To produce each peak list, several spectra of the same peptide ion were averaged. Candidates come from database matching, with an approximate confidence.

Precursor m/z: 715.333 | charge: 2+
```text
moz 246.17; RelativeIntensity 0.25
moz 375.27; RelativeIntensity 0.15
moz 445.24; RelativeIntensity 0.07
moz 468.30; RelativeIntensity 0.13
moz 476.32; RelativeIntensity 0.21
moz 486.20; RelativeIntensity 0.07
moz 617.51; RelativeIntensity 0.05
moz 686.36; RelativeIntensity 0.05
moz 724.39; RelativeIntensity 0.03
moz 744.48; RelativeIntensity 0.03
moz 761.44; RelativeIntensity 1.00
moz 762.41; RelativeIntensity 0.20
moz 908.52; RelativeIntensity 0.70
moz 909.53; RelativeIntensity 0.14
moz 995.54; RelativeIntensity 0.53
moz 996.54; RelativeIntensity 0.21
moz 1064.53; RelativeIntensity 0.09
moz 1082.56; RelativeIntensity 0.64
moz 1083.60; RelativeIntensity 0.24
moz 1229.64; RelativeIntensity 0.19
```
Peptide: EAFSSFGEVTEAR, 0.99
Chemical formula: C62H92N16O23; Matched intensity: 93%
Fragment matches: y7 = 761.44, y8 = 908.52, y10 = 1082.56, y9 = 995.54, y2 = 246.17, y10 isotope = 1083.60, y4 = 476.32, y9 isotope = 996.54, y7 isotope = 762.41, y11 = 1229.64, y3 = 375.27, y8 isotope = 909.53, y10-H2O = 1064.53, y6-H2O = 686.36, y7-NH3 = 744.48

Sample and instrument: Biological source: Zea mays. Ion dissociation was performed by HCD. Fragment masses are of low resolution, good to about 0.5 m/z.